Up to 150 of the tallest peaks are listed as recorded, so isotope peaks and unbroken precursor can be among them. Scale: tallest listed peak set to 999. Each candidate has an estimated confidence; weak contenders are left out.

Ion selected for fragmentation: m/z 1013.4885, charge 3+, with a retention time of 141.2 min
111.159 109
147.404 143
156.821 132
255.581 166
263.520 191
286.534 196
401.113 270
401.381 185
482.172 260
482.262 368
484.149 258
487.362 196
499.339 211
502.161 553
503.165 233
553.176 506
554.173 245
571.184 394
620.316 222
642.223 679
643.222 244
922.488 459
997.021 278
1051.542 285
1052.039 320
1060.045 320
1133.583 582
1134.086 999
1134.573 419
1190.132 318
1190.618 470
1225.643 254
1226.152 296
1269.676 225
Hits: {"[Gln->pyro-Glu]-QC[Carboxymethyl]QTSALFQFAEISSNTSQLGGAEPVKR": "probable"}
PTMs: cyclisation to pyroglutamate on the N-terminus and carboxymethylation on C2
Calculated mass: 3037.4451 Da
Matched intensity: 61%
Bonds covered: 8 of 27
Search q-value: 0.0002
Source protein: HMG box transcription factor BBX (BBX, Q8WY36)
Taxon: Homo sapiens
Order not shown by the fragments: Q1-Q3, Q9-F10, A11-E24, P25-R28
Annotated peaks: 1134.086 (y21^2+ 13C), 642.223 (b6-H2O), 1133.583 (y21^2+), 502.161 (b4), 922.488 (y18^2+), 571.184 (b5-H2O), 1052.039 (y20-NH3^2+ 13C), 1060.045 (y20^2+), 1190.132 (y22^2+), 1226.152 (y23^2+ 13C), 1051.542 (y20-NH3^2+), 401.113 (b3), 484.149 (b4-H2O), 1225.643 (y23^2+), 643.222 (b6-H2O 13C), 503.165 (b4 13C), 499.339 (y4)

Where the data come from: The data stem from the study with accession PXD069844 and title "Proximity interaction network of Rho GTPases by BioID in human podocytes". Sample species: Homo sapiens. Cleaved with trypsin. Measurements were performed with Orbitrap Fusion as the instrument.